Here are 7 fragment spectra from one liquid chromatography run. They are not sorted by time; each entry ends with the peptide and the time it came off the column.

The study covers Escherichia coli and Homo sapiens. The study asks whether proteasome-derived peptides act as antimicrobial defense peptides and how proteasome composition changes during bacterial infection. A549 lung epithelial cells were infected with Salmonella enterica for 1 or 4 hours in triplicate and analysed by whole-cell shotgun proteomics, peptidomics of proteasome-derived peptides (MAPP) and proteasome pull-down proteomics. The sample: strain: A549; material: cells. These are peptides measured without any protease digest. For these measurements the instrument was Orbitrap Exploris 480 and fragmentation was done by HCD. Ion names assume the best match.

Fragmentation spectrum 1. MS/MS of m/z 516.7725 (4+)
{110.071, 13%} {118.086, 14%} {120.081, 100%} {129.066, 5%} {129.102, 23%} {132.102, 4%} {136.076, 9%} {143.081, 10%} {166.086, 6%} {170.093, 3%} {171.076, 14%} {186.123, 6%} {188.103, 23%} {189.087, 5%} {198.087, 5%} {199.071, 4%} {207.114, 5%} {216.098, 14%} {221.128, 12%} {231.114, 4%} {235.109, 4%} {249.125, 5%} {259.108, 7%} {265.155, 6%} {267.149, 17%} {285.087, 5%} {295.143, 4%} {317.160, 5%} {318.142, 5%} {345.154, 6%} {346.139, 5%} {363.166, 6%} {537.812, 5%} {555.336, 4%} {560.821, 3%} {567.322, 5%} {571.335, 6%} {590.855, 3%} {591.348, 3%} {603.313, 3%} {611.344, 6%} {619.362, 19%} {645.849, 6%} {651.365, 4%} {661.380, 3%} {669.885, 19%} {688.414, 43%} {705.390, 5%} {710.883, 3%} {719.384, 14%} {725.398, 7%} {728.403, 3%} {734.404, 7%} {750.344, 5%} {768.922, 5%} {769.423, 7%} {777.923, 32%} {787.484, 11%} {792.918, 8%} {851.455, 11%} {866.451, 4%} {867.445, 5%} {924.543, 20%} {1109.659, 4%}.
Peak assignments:
| m/z | ion |
|---|---|
| 110.071 | H immonium |
| 118.086 | y1+ |
| 120.081 | F immonium |
| 129.066 | internal GA |
| 186.123 | internal GK |
| 188.103 | a2+ |
| 198.087 | b2-H2O+ |
| 199.071 | b2-NH3+ |
| 207.114 | internal FS-CO |
| 216.098 | b2+ |
| 221.128 | internal TF-CO |
| 231.114 | internal TF-H2O |
| 235.109 | internal FS |
| 249.125 | internal TF |
| 265.155 | y2+ |
| 267.149 | internal FF-CO |
| 295.143 | internal FF |
| 345.154 | b3-H2O+ |
| 346.139 | b3-NH3+ |
| 363.166 | b3+ |
| 555.336 | y10++ |
| 571.335 | internal PRAVF |
| 590.855 | y11++ |
| 619.362 | y12++ |
| 669.885 | y13++ |
| 688.414 | y6+ |
| 725.398 | y14-H2O++ |
| 734.404 | y14++ |
| 768.922 | y15-H2O++ |
| 769.423 | y15-H2O++ 13C |
| 777.923 | y15++ |
| 787.484 | y7+ |
| 851.455 | y16++ |
| 924.543 | y8+ |
| 1109.659 | y10+ |
Peptide call: NTFFSETGAGKHVPRAVFV (prob. 99%)
Elution time: 56.4 minutes

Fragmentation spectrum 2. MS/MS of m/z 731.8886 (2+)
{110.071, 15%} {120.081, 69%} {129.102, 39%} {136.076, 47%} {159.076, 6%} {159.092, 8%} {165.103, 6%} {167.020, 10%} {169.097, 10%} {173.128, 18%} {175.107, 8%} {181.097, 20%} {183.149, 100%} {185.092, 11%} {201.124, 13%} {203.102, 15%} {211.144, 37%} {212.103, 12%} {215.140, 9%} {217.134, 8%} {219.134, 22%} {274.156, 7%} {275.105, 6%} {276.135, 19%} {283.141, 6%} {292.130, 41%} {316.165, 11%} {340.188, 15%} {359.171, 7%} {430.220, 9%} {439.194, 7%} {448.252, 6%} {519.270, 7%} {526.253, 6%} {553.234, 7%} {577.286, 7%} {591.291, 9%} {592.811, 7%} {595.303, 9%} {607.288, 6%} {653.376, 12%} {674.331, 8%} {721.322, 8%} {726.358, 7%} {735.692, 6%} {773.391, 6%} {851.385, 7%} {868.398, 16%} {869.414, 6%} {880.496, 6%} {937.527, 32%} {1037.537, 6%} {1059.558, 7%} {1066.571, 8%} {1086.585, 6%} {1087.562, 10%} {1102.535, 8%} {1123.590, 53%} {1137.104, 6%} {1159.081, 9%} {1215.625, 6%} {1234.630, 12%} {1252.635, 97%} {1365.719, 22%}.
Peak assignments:
| m/z | ion |
|---|---|
| 120.081 | F immonium |
| 183.149 | a2+ |
| 211.144 | b2+ |
| 340.188 | b3+ |
| 519.270 | b10++ |
| 526.253 | b5+ |
| 592.811 | b11++ |
| 653.376 | y5+ |
| 880.496 | y7+ |
| 937.527 | y8+ |
| 1037.537 | b10+ |
| 1066.571 | y9+ |
| 1123.590 | y10+ |
| 1234.630 | y11-H2O+ |
| 1252.635 | y11+ |
| 1365.719 | y12+ |
Peptide call: PIEGEGNIARFLF (prob. 99%)
Elution time: 82.8 minutes

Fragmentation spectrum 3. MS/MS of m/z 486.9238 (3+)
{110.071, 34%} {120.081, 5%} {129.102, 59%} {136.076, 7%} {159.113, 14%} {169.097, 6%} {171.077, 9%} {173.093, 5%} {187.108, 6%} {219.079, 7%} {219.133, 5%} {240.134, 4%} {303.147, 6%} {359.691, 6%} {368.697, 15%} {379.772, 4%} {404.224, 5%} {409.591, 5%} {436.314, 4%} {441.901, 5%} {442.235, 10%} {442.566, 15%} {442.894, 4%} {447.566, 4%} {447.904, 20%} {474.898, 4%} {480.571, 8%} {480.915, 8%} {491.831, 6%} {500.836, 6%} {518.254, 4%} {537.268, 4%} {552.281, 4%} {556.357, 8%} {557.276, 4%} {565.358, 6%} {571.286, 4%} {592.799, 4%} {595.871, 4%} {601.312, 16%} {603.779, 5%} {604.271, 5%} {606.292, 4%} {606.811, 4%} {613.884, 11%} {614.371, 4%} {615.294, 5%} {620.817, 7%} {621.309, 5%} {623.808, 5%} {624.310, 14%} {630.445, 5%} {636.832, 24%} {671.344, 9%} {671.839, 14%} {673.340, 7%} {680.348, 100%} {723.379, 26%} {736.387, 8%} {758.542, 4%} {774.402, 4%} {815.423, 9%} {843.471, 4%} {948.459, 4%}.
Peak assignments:
| m/z | ion |
|---|---|
| 110.071 | H immonium |
| 159.113 | a2+ |
| 169.097 | b2-H2O+ |
| 187.108 | b2+ |
| 219.133 | y2+ |
| 240.134 | b3-H2O+ |
| 359.691 | y6-H2O++ |
| 368.697 | y6++ |
| 480.915 | precursor-H2O+++ |
| 518.254 | internal SRHH |
| 592.799 | y10-NH3++ |
| 601.312 | y10++ |
| 620.817 | b11++ |
| 636.832 | y11++ |
| 671.344 | y12-H2O++ |
| 671.839 | y12-NH3++ |
| 680.348 | y12++ |
| 723.379 | b7+ |
| 736.387 | y6+ |
| 948.459 | y8+ |
Peptide call: VSAPRPDSRHHSL (prob. 99%)
Elution time: 18.6 minutes

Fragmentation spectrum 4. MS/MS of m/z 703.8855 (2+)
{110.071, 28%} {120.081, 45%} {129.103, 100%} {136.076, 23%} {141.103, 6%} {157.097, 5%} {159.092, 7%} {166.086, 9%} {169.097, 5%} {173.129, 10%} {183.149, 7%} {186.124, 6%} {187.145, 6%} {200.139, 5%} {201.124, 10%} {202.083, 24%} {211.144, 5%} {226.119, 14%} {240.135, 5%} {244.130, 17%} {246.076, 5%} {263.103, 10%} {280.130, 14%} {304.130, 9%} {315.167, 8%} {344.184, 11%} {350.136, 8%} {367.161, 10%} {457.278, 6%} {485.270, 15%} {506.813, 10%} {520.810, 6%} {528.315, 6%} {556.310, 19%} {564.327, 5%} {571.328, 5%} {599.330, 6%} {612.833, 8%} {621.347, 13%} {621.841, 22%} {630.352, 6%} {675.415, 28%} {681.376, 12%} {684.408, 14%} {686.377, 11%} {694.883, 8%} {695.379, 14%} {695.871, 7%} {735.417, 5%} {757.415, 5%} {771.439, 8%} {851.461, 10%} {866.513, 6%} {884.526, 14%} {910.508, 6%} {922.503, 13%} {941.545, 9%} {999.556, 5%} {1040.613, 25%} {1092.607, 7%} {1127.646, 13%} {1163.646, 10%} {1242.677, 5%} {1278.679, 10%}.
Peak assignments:
| m/z | ion |
|---|---|
| 120.081 | F immonium |
| 129.103 | internal GV-CO |
| 157.097 | internal GV |
| 166.086 | y1+ |
| 173.129 | internal SI-CO |
| 200.139 | internal AK |
| 201.124 | internal SI |
| 202.083 | internal SN |
| 226.119 | b2-H2O+ |
| 244.130 | b2+ |
| 263.103 | y2-NH3+ |
| 280.130 | y2+ |
| 315.167 | b3+ |
| 350.136 | y3-NH3+ |
| 367.161 | y3+ |
| 457.278 | a5+ |
| 485.270 | b5+ |
| 520.810 | b11++ |
| 528.315 | a6+ |
| 556.310 | b6+ |
| 564.327 | b12++ |
| 612.833 | b13-NH3++ |
| 621.347 | b13++ |
| 684.408 | b7+ |
| 694.883 | precursor-H2O++ |
| 695.379 | precursor-NH3++ |
| 771.439 | b8+ |
| 851.461 | y8+ |
| 866.513 | b9-H2O+ |
| 884.526 | b9+ |
| 922.503 | y9+ |
| 941.545 | b10+ |
| 1040.613 | b11+ |
| 1092.607 | y11+ |
| 1127.646 | b12+ |
| 1163.646 | y12+ |
| 1278.679 | y13+ |
Peptide call: KDAGLAKSIGVSNF (prob. 99%)
Elution time: 48.5 minutes

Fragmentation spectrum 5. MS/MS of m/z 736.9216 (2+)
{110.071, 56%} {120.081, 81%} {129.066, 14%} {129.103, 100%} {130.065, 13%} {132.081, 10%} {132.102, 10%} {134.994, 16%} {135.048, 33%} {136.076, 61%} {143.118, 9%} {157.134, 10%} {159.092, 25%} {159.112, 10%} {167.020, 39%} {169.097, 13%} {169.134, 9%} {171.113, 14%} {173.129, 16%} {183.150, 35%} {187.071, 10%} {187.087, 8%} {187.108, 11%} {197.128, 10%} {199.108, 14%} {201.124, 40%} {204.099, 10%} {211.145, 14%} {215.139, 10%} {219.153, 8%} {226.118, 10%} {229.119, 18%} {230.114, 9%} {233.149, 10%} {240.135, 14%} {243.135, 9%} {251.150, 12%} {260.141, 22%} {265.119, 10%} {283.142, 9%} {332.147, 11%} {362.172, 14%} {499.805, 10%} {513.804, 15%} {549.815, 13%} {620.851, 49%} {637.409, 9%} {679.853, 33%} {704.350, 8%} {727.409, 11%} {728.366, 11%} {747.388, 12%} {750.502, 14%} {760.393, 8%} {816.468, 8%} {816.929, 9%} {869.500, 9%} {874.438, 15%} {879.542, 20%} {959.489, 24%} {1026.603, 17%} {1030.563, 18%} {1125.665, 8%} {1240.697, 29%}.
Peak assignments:
| m/z | ion |
|---|---|
| 120.081 | F immonium |
| 183.150 | a2+ |
| 211.145 | b2+ |
| 215.139 | y2-H2O+ |
| 233.149 | y2+ |
| 362.172 | internal FVD |
| 513.804 | b9++ |
| 620.851 | b11++ |
| 637.409 | b6+ |
| 750.502 | b7+ |
| 879.542 | b8+ |
| 1026.603 | b9+ |
| 1125.665 | b10+ |
| 1240.697 | b11+ |
Peptide call: PIKQGLLEFVDIT (prob. 99%)
Elution time: 82.0 minutes

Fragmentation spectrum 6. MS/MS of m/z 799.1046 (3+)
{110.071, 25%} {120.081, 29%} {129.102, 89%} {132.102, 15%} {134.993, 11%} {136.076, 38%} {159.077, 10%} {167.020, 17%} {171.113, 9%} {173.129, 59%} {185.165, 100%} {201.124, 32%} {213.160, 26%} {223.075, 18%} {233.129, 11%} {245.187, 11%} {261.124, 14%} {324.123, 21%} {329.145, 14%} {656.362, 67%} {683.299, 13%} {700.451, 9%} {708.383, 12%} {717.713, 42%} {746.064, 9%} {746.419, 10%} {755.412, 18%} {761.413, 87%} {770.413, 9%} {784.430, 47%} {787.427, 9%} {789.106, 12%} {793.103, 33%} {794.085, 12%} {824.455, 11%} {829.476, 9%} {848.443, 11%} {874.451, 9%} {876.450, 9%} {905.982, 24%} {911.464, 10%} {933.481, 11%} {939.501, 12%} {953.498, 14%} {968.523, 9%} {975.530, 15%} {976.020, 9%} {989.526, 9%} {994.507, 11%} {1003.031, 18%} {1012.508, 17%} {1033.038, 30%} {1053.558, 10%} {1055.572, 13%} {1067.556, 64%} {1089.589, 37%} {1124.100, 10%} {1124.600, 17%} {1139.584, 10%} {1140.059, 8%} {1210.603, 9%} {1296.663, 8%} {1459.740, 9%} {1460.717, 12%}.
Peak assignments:
| m/z | ion |
|---|---|
| 132.102 | y1+ |
| 136.076 | Y immonium |
| 173.129 | a2+ |
| 201.124 | b2+ |
| 245.187 | y2+ |
| 793.103 | precursor-H2O+++ |
| 824.455 | y14++ |
| 829.476 | y7+ |
| 848.443 | b14++ |
| 905.982 | y15++ |
| 911.464 | b7+ |
| 953.498 | b16-NH3++ |
| 975.530 | y16-NH3++ |
| 994.507 | b8-H2O+ |
| 1003.031 | b17-NH3++ |
| 1012.508 | b8+ |
| 1033.038 | y17-NH3++ |
| 1055.572 | y9-NH3+ |
| 1067.556 | b18-NH3++ |
| 1089.589 | y18-NH3++ |
| 1124.100 | b19-NH3++ |
| 1124.600 | b19-NH3++ 13C |
| 1210.603 | b10+ |
Peptide call: SILDRYYTPTISRERAVELL (prob. 99%)
Elution time: 68.3 minutes

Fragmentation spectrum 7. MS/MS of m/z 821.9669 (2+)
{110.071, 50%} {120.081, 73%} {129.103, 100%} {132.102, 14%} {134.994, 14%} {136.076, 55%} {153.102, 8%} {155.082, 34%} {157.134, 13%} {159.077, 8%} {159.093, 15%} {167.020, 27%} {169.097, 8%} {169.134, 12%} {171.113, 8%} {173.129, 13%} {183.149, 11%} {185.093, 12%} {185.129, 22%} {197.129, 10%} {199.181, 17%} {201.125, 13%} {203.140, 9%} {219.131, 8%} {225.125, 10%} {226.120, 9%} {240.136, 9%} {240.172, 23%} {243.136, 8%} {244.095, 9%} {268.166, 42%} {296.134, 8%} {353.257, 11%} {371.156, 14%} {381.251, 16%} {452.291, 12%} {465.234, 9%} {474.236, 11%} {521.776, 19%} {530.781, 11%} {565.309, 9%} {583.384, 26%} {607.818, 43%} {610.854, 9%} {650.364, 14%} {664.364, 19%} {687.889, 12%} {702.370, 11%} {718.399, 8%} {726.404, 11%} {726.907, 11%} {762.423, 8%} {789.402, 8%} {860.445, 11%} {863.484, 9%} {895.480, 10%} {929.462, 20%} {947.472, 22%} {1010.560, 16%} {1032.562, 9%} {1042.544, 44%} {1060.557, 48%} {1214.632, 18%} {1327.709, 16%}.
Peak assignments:
| m/z | ion |
|---|---|
| 110.071 | H immonium |
| 132.102 | y1+ |
| 159.077 | b2+ |
| 185.129 | y2-H2O+ |
| 203.140 | y2+ |
| 268.166 | internal IPG |
| 296.134 | b3+ |
| 381.251 | internal IPGI |
| 452.291 | internal PGILA |
| 465.234 | b10-H2O++ |
| 474.236 | b10++ |
| 521.776 | b11-H2O++ |
| 530.781 | b11++ |
| 565.309 | b6+ |
| 583.384 | y6+ |
| 607.818 | b13++ |
| 664.364 | b14++ |
| 702.370 | b7+ |
| 789.402 | b8+ |
| 860.445 | b9+ |
| 929.462 | b10-H2O+ |
| 947.472 | b10+ |
| 1032.562 | a11+ |
| 1042.544 | b11-H2O+ |
| 1060.557 | b11+ |
| 1214.632 | b13+ |
| 1327.709 | b14+ |
Peptide call: ASHVGLHSASIPGILAL (prob. 99%)
Elution time: 70.3 minutes